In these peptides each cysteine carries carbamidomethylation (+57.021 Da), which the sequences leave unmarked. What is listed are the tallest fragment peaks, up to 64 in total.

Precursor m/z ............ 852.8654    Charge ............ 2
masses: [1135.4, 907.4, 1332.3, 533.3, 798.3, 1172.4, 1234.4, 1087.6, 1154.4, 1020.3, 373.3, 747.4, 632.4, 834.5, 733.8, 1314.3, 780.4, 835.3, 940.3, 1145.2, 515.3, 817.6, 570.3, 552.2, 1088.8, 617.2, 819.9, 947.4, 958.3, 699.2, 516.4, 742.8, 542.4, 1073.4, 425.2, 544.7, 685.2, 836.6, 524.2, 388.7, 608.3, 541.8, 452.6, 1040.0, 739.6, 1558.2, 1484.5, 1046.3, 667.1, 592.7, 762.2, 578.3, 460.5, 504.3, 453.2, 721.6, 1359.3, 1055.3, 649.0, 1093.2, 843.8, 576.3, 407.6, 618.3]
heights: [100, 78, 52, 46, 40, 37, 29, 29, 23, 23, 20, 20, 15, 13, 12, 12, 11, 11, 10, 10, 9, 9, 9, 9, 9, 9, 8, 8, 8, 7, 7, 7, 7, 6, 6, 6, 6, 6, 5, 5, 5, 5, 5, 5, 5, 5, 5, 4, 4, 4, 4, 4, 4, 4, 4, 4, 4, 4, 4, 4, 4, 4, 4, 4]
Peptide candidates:
1. GYSYVDICDVCPEK: very high
Mods: only the fixed ones
Formula: C73H109N17O26S2
Intensity explained: 72%
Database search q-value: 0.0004
Precursor neutral mass: 1703.716 Da
Stretches of unproven order: G1-Y2, P12-K14
Marked peaks: 373.3 is y3; 453.2 is b4-H2O; 515.3 is y4-H2O; 533.3 is y4; 542.4 is a5; 552.2 is b5-H2O; 570.3 is b5; 632.4 is y5; 667.1 is b6-H2O; 685.2 is b6; 699.2 is y11++; 733.8 is y12-H2O++; 742.8 is y12++; 747.4 is y6; 780.4 is b7-H2O; 798.3 is b7; 843.8 is prec-H2O++; 907.4 is y7; 940.3 is b8-H2O; 958.3 is b8; 1020.3 is y8; 1055.3 is b9-H2O; 1073.4 is b9; 1135.4 is y9; 1154.4 is b10-H2O; 1172.4 is b10; 1234.4 is y10; 1332.3 is b11

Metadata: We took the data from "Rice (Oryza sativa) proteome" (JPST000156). Organism: Oryza sativa. Recorded for this sample: material: undifferentiated cultured cells; extract: tryptic digest. Proteolysis: trypsin. Measurements were performed with LTQ Orbitrap as the instrument. Low-resolution MS/MS; allow 0.5 m/z on fragment masses.